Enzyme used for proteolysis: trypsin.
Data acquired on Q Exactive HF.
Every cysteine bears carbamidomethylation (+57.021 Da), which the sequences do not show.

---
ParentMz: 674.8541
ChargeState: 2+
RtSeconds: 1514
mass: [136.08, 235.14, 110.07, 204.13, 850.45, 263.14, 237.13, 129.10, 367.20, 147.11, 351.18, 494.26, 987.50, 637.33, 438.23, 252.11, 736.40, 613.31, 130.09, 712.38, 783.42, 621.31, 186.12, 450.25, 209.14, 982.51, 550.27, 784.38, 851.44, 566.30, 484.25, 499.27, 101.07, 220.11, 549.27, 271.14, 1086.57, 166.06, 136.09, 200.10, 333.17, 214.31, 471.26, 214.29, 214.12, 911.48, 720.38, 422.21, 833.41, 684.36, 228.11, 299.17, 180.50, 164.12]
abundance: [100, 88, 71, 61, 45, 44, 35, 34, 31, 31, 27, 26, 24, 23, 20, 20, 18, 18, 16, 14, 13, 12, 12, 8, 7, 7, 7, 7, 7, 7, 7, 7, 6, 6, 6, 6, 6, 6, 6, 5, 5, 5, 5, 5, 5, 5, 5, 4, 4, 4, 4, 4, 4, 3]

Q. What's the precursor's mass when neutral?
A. Computed: 1347.694 Da. Method: (m/z − 1.00728) × 2.

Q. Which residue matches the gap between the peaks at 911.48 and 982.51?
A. Gap: 71.03 | Match: alanine (A) | Residue mass: 71.04

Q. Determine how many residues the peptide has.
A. Length: 12 residues.

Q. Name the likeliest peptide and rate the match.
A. YVVHNVAQAYGK
Confidence: 0.99

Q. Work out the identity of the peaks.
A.
101.07 → Q immonium
110.07 → H immonium
129.10 → y1-18
130.09 → y1-17
136.08 → Y immonium
147.11 → y1
186.12 → y2-18
200.10 → int. AQ
204.13 → y2
209.14 → int. VH-28
214.12 → int. NV
235.14 → a2
237.13 → int. VH
252.11 → int. HN
263.14 → b2
271.14 → int. AQA
299.17 → int. VAQ
351.18 → int. VHN
367.20 → y3
438.23 → y4
450.25 → int. VVHN
494.26 → y9^2+
499.27 → b4
549.27 → y5-17
566.30 → y5
613.31 → b5
637.33 → y6
712.38 → b6
736.40 → y7
783.42 → b7
833.41 → y8-17
850.45 → y8
911.48 → b8
982.51 → b9
987.50 → y9
1086.57 → y10